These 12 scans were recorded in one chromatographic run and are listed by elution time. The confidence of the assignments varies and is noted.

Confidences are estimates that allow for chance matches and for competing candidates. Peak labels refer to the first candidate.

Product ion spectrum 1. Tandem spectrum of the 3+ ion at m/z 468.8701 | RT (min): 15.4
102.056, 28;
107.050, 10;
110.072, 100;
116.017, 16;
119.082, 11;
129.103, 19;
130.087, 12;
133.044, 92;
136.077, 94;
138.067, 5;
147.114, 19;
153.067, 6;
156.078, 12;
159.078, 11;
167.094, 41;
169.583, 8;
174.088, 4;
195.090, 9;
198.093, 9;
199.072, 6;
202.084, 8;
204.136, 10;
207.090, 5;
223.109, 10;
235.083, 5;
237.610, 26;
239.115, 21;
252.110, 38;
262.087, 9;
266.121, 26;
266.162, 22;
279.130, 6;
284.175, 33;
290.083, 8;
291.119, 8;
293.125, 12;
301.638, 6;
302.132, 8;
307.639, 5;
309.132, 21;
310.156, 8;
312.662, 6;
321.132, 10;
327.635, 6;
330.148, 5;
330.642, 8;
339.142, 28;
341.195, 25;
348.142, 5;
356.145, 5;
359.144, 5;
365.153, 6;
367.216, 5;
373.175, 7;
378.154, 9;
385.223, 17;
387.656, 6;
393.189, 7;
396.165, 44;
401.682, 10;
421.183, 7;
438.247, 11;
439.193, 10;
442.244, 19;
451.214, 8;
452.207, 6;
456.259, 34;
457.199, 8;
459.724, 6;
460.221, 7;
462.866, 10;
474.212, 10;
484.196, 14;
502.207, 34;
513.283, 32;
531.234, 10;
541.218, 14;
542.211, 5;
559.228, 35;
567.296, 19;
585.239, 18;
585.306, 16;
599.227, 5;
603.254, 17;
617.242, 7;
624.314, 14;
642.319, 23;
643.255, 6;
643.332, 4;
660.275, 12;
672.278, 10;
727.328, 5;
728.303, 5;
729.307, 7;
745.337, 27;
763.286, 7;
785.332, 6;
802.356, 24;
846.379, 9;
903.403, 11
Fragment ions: 147.11 is y_1 +K, 284.18 is y_2 +H, 385.22 is y_3 +T, 456.26 is y_4 +A, 642.32 is y_5 +E(cam), 802.36 is y_6 +C(cam), 401.68 is y_6^2+, 903.40 is y_7 +T, 452.21 is y_7^2+, 252.11 is b_2 +HN, 339.14 is b_3 +S, 502.21 is b_4 +Y, 603.25 is b_5 +T, 302.13 is b_5^2+, 763.29 is b_6 +C(cam), 129.10 is y_1-18, 130.09 is y_1-17, 266.16 is y_2-18, 438.25 is y_4-18, 624.31 is y_5-18, 312.66 is y_5-18^2+, 785.33 is y_6-17, 235.08 is b_2-17, 321.13 is b_3-18, 484.20 is b_4-18, 585.24 is b_5-18, 293.13 is b_5-18^2+, 474.21 is a_4, 462.87 is precursor-18^3+, 110.07 is H immonium, 133.04 is C(cam) immonium, 136.08 is Y immonium
Sequence: HNSYTC(cam)E(cam)ATHK
Assignment confidence: likely, 70%

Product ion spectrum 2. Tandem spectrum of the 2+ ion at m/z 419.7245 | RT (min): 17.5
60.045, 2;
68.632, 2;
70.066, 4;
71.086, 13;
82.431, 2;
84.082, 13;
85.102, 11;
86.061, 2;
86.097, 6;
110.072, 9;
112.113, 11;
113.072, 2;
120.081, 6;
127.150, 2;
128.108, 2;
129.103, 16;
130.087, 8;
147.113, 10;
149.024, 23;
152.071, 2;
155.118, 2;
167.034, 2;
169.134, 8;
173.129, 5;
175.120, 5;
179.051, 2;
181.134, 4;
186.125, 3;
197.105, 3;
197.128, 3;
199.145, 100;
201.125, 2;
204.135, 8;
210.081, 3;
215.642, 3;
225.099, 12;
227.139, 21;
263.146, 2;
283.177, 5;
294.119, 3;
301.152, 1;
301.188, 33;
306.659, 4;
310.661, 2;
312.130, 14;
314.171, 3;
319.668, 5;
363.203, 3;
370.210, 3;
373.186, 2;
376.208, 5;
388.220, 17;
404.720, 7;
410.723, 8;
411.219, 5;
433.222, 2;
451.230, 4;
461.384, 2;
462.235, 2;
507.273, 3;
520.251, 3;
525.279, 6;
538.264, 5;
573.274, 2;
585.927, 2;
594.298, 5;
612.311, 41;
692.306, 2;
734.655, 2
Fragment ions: 147.11 is y_1 +K, 204.14 is y_2 +G, 301.19 is y_3 +P, 388.22 is y_4 +S, 525.28 is y_5 +H, 263.15 is y_5^2+, 612.31 is y_6 +S, 306.66 is y_6^2+, 363.20 is y_7^2+ +L, 227.14 is b_2 +(+26)-SL, 314.17 is b_3 +S, 451.23 is b_4 +H, 538.26 is b_5 +S, 129.10 is y_1-18, 130.09 is y_1-17, 186.13 is y_2-18, 283.18 is y_3-18, 370.21 is y_4-18, 507.27 is y_5-18, 594.30 is y_6-18, 433.22 is b_4-18, 520.25 is b_5-18, 86.06 is a_1, 199.15 is a_2, 410.72 is precursor-18^2+, 173.13 is int. LS-28, 197.11 is int. SH-28, 201.13 is int. LS, 225.10 is int. SH, 294.12 is int. SHS-18, 312.13 is int. SHS, 60.05 is S immonium, 70.07 is P immonium, 84.08 is K-17 immonium, 86.10 is L/I immonium, 110.07 is H immonium
Sequence: (+26)-SLSHSPGK
Assignment confidence: likely, 80%

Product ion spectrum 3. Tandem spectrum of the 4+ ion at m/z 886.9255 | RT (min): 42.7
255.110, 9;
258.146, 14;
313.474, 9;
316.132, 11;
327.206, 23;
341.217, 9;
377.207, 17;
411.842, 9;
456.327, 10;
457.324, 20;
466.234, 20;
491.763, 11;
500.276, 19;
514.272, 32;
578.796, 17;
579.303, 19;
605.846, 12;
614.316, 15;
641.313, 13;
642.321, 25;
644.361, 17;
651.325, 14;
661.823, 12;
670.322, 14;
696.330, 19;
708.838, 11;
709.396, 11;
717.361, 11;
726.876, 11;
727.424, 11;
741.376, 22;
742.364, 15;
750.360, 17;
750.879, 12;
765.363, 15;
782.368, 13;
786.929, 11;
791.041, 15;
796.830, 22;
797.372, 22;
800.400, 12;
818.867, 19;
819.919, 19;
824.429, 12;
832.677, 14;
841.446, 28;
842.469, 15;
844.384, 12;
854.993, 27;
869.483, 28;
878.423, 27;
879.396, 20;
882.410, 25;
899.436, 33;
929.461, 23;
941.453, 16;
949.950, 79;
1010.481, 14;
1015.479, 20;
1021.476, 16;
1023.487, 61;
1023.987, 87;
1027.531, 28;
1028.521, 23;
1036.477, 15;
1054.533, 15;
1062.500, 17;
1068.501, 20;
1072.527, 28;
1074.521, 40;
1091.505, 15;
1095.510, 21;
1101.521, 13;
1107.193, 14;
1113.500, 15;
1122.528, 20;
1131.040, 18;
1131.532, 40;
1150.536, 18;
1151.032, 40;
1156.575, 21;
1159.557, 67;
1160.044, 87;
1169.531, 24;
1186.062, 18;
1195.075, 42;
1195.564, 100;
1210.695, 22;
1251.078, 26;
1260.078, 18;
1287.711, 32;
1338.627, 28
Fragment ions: 377.21 is y_3 +TEK, 514.27 is y_4 +H, 651.33 is y_5 +H, 765.36 is y_6 +N, 1072.53 is y_9 +GLH, 1338.63 is y_11 +HE, 899.44 is y_15^2+, 949.95 is y_16^2+ +T, 1023.49 is y_17^2+ +F, 1131.04 is y_19^2+ +NT, 1159.56 is y_20^2+ +G, 1195.08 is y_21^2+ +A, 327.21 is b_3 +LNV, 727.42 is b_6 +QK(cam)S, 841.45 is b_7 +N, 1027.53 is b_8 +W, 1156.58 is b_9 +E, 578.80 is b_9^2+, 614.32 is b_10^2+ +A, 750.36 is b_13^2+ +GNT, 258.15 is y_2-18, 1054.53 is y_9-18, 717.36 is y_12-18^2+, 941.45 is y_16-17^2+, 1122.53 is y_19-17^2+, 1150.54 is y_20-18^2+, 1151.03 is y_20-17^2+, 1186.06 is y_21-18^2+, 1251.08 is y_22-17^2+, 709.40 is b_6-18, 824.43 is b_7-17, 741.38 is b_13-18^2+, 1095.51 is b_19-17^2+, 882.41 is precursor-18^4+, 316.13 is int. WE, 579.30 is b_9^2+ 13C, 1023.99 is y_17^2+ 13C
Sequence: LNVQK(cam)SNWEAGNTFTC(cam)SVLHEGLHNHHTEK
Assignment confidence: likely, 65%

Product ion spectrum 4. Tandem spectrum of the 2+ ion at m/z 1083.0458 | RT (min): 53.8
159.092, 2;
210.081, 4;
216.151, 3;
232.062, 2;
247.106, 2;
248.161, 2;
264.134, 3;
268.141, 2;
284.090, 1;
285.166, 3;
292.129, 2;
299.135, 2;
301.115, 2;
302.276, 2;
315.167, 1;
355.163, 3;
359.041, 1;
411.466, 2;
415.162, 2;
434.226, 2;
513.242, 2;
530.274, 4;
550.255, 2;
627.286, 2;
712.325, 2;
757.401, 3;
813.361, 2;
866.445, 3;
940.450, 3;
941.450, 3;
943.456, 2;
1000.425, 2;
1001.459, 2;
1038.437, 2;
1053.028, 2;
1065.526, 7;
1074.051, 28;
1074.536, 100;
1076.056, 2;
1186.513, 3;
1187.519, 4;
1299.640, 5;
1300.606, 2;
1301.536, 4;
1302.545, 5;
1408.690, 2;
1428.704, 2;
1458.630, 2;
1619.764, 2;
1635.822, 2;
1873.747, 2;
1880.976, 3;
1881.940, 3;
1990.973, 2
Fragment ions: 530.27 is y_5, 757.40 is y_7 +IN, 943.46 is y_8 +E(cam), 1299.64 is y_11 +WIG, 285.17 is b_2 +QR, 866.45 is b_8, 1408.69 is b_12, 1635.82 is b_14 +IN, 1990.97 is b_18, 513.24 is y_5-17, 627.29 is y_6-17, 268.14 is b_2-17, 1074.05 is precursor-18^2+, 1074.54 is precursor-17^2+, 299.14 is int. NPS, 159.09 is W immonium
Sequence: QRPGQGLEWIGE(cam)INPSNGR
Assignment confidence: unlikely, 35%

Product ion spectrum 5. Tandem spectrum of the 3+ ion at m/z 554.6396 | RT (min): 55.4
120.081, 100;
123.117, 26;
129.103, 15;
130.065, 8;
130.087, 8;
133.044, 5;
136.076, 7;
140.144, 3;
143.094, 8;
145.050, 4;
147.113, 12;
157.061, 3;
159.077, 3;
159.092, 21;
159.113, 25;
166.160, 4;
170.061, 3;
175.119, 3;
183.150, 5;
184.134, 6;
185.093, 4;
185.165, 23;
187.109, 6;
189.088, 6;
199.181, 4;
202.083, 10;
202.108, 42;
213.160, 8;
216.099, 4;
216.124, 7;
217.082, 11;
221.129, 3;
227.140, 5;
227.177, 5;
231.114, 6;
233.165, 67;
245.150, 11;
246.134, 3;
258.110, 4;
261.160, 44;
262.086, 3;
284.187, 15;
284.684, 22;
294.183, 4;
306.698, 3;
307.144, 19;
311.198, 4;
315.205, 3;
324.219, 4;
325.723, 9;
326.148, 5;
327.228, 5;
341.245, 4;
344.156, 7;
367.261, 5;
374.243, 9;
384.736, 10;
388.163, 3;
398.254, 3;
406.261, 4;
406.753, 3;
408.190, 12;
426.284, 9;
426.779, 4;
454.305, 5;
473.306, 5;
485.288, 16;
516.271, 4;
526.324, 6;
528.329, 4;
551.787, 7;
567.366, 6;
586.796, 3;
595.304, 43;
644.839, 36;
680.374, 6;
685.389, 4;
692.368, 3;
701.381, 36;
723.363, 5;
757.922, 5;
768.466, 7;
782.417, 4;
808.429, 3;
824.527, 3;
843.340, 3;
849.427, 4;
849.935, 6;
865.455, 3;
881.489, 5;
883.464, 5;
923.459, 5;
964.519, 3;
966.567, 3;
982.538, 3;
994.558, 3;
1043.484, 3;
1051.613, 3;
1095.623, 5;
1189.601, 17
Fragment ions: 147.11 is y_1 +K, 307.14 is y_2 +C(cam), 408.19 is y_3 +T, 516.27 is y_9^2+, 551.79 is y_10^2+ +A, 1189.60 is y_11 +S, 595.30 is y_11^2+, 644.84 is y_12^2+ +V, 701.38 is y_13^2+ +L, 757.92 is y_14^2+ +L, 261.16 is b_2 +FL, 374.24 is b_3 +L, 129.10 is y_1-18, 130.09 is y_1-17, 586.80 is y_11-17^2+, 692.37 is y_13-18^2+, 233.17 is a_2, 159.08 is int. SA, 159.11 is int. VS-28, 185.17 is int. LV-28, 187.11 is int. VS, 199.18 is int. LL-28, 213.16 is int. LV, 216.10 is int. SAG, 227.18 is int. LL, 262.09 is int. TC(cam), 120.08 is F immonium, 133.04 is C(cam) immonium
Sequence: FLLVSAGD(-h2o)RVTITC(cam)K
Assignment confidence: possible, 40%
Also possible: FLLVSAGDRVT(-h2o)ITC(cam)K [possible, 40%]
The doubt is over which residue is modified.

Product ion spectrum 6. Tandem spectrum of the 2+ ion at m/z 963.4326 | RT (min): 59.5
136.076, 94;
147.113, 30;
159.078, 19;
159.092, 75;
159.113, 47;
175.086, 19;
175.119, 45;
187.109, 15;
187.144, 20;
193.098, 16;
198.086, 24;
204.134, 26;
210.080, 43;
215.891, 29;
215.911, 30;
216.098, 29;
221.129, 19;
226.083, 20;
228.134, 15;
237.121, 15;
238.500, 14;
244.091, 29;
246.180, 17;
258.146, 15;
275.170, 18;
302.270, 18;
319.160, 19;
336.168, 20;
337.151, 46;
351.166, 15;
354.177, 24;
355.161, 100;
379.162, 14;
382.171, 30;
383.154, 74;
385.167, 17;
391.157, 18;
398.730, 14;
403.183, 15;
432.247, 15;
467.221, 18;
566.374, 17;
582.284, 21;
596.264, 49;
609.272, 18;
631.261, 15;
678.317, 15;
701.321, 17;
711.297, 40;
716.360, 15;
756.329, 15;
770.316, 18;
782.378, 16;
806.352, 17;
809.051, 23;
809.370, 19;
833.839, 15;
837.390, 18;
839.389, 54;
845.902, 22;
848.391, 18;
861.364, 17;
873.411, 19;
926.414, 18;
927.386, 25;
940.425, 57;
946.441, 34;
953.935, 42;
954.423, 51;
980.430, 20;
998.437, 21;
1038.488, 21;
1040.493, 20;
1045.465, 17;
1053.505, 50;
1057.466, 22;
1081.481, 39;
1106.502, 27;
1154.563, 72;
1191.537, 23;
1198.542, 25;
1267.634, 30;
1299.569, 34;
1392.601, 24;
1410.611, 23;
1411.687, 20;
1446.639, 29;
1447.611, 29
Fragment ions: 147.11 is y_1 +K, 246.18 is y_2 +V, 716.36 is y_5 +M(ox)HW, 1198.54 is y_8 +TYW(diox), 1299.57 is y_9 +T, 1446.64 is y_10 +F, 159.08 is b_2 +AS, 216.10 is b_3 +G, 379.16 is b_4 +Y, 198.09 is b_3-18, 609.27 is b_6-18, 351.17 is a_4, 954.42 is precursor-18^2+, 136.08 is Y immonium, 159.09 is W immonium
Sequence: ASGYTFTTYW(diox)M(ox)HWVK
Assignment confidence: possible, 55%

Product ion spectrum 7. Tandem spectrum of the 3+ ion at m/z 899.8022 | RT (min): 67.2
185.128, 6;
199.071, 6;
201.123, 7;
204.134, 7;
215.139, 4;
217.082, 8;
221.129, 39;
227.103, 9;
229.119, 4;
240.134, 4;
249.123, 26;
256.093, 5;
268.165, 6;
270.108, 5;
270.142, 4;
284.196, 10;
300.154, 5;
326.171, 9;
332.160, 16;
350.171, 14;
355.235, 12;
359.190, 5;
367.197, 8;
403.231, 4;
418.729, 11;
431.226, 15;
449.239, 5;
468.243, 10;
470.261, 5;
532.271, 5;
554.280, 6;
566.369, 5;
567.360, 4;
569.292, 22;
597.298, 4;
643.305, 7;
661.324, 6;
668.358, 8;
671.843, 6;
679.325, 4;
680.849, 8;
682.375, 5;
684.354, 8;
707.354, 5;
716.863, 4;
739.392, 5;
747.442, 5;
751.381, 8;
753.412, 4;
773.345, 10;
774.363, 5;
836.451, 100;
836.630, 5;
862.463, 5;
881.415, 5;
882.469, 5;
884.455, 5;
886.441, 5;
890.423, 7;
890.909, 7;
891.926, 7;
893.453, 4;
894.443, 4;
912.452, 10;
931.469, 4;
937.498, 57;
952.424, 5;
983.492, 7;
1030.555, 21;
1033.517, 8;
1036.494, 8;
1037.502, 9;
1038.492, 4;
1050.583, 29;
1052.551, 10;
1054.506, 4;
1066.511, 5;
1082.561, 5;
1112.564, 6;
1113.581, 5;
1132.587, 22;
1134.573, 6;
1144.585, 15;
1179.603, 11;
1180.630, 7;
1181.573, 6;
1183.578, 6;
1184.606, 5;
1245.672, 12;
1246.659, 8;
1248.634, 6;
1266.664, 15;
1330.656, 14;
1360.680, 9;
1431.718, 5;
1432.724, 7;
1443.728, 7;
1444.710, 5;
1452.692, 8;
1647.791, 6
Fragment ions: -
Sequence: no confident match

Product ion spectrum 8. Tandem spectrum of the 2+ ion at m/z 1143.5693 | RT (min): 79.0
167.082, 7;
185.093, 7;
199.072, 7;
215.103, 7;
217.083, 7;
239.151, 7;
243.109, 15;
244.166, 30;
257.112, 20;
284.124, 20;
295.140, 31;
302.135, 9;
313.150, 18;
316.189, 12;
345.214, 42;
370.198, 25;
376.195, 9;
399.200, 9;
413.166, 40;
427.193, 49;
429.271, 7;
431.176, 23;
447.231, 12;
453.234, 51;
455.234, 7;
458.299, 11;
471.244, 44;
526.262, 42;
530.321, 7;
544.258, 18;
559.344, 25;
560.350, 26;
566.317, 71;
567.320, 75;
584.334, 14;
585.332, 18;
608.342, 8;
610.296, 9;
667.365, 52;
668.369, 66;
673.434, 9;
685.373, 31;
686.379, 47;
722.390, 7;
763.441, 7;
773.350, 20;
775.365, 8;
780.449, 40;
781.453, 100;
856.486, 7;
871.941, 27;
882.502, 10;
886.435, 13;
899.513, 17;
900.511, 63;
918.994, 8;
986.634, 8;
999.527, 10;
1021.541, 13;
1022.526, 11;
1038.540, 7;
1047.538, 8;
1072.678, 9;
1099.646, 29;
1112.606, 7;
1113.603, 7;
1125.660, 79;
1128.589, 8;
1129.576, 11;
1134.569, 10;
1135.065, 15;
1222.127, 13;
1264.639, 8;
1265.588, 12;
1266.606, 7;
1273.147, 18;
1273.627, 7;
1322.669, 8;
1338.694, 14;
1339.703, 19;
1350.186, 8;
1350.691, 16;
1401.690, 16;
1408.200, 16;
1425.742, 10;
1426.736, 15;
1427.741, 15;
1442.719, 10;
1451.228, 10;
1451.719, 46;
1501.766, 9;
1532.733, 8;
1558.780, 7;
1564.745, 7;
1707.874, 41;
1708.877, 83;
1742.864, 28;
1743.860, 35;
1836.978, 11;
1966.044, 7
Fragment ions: 608.34 is y_5, 722.39 is y_6 +N, 1021.54 is y_8 +WL, 1264.64 is y_10 +QD, 1401.69 is y_11 +H, 1532.73 is y_12 +M, 1742.86 is y_14 +PI, 871.94 is y_14^2+, 215.10 is b_2 +S(fo)V, 302.14 is b_3 +S, 431.18 is b_4 +E, 544.26 is b_5 +L, 1265.59 is b_11, 1564.75 is b_13 +WL, 284.12 is b_3-18, 413.17 is b_4-18, 1134.57 is precursor-18^2+, 1135.07 is precursor-17^2+, 1743.86 is y_14 13C
Sequence: S(fo)VSELPIMHQDWLNGKEFK
Assignment confidence: unlikely, 20%
Also possible: (fo)-SVSELPIMHQDWLNGKEFK [unlikely, 15%]
The doubt is over which residue is modified.

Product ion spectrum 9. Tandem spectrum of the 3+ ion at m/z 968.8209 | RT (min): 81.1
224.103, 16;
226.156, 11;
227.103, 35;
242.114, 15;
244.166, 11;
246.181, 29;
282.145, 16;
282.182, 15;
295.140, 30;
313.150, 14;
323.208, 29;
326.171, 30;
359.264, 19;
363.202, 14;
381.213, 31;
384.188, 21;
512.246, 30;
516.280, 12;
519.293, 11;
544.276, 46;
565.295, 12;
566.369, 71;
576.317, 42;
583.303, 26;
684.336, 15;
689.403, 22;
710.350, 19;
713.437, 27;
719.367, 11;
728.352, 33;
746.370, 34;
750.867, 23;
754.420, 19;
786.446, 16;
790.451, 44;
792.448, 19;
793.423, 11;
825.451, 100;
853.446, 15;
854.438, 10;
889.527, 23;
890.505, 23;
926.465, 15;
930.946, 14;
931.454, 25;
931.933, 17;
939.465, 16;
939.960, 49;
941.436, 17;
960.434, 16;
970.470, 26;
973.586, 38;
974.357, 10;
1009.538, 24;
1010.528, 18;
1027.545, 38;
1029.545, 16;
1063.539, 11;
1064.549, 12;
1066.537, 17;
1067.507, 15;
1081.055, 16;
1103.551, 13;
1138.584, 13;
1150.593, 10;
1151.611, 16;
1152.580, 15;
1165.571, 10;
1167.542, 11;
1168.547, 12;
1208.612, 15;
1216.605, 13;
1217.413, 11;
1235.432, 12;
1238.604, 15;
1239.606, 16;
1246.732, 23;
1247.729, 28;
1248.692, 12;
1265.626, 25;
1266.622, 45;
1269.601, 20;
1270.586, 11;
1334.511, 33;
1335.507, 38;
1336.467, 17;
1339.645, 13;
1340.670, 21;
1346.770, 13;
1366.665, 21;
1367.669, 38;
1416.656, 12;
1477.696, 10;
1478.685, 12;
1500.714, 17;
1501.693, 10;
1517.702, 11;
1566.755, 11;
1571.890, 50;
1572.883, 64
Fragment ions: 246.18 is y_2 +VK, 359.26 is y_3 +L, 519.29 is y_4 +C(cam), 576.32 is y_5 +G, 689.40 is y_6 +L, 790.45 is y_7 +T, 889.53 is y_8 +V, 1265.63 is y_11 +NS(fo)M(ox), 1366.67 is y_12 +T, 939.47 is y_18^2+, 583.30 is b_6, 746.37 is b_7 +Y, 1027.55 is b_10 +PLA, 1477.70 is y_13-17, 930.95 is y_18-17^2+, 1152.58 is y_22-18^2+, 282.15 is b_3-18, 565.30 is b_6-18, 728.35 is b_7-18, 1009.54 is b_10-18, 224.10 is int. PGS-18, 242.11 is int. PGS, 282.18 is int. PLA, 313.15 is int. APGS, 381.21 is int. PPSV, 384.19 is int. PGSAA, 512.25 is int. PGSAAQ, 544.28 is int. PPSVY, 931.45 is y_18-17^2+ 13C
Sequence: TTPPSVYPLAPGSAAQTNS(fo)M(ox)VTLGC(cam)LVK
Assignment confidence: unlikely, 35%

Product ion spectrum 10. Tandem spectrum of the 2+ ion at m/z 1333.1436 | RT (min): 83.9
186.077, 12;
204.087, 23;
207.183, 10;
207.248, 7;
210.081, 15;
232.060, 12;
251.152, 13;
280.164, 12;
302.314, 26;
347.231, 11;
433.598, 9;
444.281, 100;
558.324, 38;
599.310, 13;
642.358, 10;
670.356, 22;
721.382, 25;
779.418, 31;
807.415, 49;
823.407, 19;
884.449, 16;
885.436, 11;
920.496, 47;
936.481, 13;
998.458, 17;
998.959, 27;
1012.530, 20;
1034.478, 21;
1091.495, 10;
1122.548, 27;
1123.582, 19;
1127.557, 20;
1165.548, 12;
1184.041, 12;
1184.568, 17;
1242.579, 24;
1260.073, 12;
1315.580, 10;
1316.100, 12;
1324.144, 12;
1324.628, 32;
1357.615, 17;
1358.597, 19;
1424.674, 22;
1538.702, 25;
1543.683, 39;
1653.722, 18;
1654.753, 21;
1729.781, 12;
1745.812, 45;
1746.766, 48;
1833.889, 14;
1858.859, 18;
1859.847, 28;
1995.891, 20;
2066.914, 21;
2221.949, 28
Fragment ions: -
Sequence: unidentified

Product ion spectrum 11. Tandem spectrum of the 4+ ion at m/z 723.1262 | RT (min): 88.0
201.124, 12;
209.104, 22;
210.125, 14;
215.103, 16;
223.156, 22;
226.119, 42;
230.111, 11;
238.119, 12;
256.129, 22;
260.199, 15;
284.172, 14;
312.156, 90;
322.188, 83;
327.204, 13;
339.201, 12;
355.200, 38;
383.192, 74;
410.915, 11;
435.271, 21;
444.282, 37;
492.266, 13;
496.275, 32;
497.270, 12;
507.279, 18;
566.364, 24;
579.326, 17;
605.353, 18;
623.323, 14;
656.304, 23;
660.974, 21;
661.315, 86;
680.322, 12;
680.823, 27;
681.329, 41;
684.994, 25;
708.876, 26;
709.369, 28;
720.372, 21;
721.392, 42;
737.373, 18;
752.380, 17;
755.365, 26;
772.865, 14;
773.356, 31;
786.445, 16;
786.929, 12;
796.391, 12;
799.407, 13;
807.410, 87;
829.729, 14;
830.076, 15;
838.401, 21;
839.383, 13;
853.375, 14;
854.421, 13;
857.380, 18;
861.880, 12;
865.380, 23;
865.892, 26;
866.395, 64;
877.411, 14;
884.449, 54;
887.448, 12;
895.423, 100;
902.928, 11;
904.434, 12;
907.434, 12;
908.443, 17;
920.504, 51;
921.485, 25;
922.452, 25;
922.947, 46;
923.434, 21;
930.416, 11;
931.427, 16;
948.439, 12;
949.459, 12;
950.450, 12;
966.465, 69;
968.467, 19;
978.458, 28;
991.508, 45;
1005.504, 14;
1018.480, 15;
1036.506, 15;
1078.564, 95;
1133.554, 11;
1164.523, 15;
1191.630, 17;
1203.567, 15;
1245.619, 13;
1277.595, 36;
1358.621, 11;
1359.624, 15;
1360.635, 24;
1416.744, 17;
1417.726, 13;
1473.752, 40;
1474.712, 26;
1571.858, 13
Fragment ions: 284.17 is y_2 +HK, 492.27 is y_4 +HA, 605.35 is y_5 +L, 720.37 is y_6 +D, 807.41 is y_7 +S, 920.50 is y_8 +L, 1078.56 is y_10 +SA, 1191.63 is y_11 +L, 1416.74 is y_14 +PGA, 708.88 is y_14^2+, 312.16 is b_3 +(+26)-VAD, 383.19 is b_4 +A, 496.28 is b_5 +L, 752.38 is b_8 +ANA, 1245.62 is b_13, 623.32 is b_13^2+, 1360.64 is b_14 +D, 680.82 is b_14^2+, 1473.75 is b_15 +L, 737.37 is b_15^2+, 226.12 is int. PGA, 322.19 is int. LHA, 339.20 is int. LPGA, 497.27 is int. PGALSA, 681.33 is b_14^2+ 13C
Sequence: (+26)-VADALANAAGHLDDLPGALSALSDLHAHK
Assignment confidence: probable, 85%
PTMs: an acetaldehyde adduct on the N-terminus
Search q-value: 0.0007
Order taken from the database: V1-D3, A6-A8, A9-D13, P16-A18, S20-A21, H26-A27, H28-K29

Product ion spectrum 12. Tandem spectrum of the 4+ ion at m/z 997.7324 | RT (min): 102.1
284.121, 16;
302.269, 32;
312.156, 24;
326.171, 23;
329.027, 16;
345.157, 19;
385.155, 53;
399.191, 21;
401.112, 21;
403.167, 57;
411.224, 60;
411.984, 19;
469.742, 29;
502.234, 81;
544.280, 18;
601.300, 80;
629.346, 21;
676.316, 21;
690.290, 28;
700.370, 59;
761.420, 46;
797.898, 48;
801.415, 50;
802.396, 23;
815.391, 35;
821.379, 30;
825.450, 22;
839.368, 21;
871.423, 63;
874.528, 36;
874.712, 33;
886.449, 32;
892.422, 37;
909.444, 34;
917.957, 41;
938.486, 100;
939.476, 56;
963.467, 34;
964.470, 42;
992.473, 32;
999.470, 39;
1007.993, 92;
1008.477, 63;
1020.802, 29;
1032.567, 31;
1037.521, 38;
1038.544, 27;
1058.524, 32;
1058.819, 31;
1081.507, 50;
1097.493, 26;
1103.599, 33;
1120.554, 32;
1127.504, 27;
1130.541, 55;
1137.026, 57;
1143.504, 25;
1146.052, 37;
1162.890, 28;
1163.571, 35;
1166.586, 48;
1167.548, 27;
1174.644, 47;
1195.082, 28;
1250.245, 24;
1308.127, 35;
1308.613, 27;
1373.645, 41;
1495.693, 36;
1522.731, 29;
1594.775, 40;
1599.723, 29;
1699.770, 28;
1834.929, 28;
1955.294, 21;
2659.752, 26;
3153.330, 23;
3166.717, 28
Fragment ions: 629.35 is y_5, 801.42 is y_7 +TA, 938.49 is y_8 +H, 469.74 is y_8^2+, 1166.59 is y_10 +EV, 1495.69 is y_13 +DDV, 1594.78 is y_14 +V, 797.90 is y_14^2+, 871.42 is y_15^2+ +F, 964.47 is y_16^2+ +W, 1007.99 is y_17^2+ +S, 1081.51 is y_18^2+ +F, 1195.08 is y_20^2+ +VQ, 1308.13 is y_22^2+ +PE, 1020.80 is y_26^3+, 1058.52 is y_27^3+ +I, 1162.89 is y_30^3+ +VVD, 403.17 is b_3 +(ac)-VTC(cam), 502.23 is b_4 +V, 601.30 is b_5 +V, 700.37 is b_6 +V, 815.39 is b_7 +D, 1373.65 is b_12, 999.47 is y_17-17^2+, 1137.03 is y_19-17^2+, 385.16 is b_3-18, 326.17 is int. PEV
Sequence: (ac)-VTC(cam)VVVDISKDDPEVQFSWFVDDVEVHTAQTQPR
Assignment confidence: likely, 80%

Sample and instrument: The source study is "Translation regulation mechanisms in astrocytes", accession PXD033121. Origin (species): Mus musculus. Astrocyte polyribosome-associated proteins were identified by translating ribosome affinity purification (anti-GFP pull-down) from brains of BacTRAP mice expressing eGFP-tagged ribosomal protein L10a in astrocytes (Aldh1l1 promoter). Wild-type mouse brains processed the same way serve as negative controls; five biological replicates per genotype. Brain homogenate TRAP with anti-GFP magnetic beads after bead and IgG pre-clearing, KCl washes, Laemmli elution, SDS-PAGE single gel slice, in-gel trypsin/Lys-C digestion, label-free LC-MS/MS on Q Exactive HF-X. enzyme=trypsin. Fragmentation = HCD.